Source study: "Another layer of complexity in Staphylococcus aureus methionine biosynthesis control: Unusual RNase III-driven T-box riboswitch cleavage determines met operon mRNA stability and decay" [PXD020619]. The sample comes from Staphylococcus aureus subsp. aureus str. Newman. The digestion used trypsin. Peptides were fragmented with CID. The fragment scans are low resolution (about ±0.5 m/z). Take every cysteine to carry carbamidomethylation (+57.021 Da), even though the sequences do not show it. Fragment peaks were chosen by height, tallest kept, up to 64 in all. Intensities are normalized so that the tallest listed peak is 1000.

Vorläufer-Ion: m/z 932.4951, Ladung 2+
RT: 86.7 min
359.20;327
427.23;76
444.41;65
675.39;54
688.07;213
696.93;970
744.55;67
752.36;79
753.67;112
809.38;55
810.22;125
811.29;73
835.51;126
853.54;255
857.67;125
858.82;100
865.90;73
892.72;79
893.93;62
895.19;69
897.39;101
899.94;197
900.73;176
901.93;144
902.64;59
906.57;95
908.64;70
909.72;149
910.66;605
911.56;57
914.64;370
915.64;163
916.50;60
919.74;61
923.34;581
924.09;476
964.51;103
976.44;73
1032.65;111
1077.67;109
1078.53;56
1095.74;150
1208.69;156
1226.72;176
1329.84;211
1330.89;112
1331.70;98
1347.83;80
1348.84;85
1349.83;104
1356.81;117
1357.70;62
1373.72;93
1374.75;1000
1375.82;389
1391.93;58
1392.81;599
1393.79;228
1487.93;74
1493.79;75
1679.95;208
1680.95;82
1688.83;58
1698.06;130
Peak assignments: 1374.75 y12-H2O; 696.93 y12^2; 1392.81 y12; 923.34 prec-H2O^2; 1375.82 y12-H2O isotope; 359.20 b3; 853.54 y7; 1393.79 y12 isotope; 688.07 y12-H2O^2; 1679.95 b15; 1095.74 y9 or b10-NH3; 835.51 y7-H2O; 810.22 y14^2; 753.67 y13^2; 1077.67 y9-H2O; 964.51 y8-H2O; 1680.95 b15 isotope; 1493.79 b13; 1487.93 y13-H2O; 744.55 y13-H2O^2; 444.41 a4
Peptide candidates:
* MNLIPTVIETTNR(+10.01)GER(+10.01) (99%)
Modifications: a heavy SILAC label on R13 and a heavy SILAC label on R16
Molecular formula: C65[13C]12H134N16[15N]8O26S
Share of listed intensity explained: 52%
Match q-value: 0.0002
Neutral mass: 1862.976 Da
Order not shown by the fragments: M1-N2, P5-E9, T10-R13, G14-E15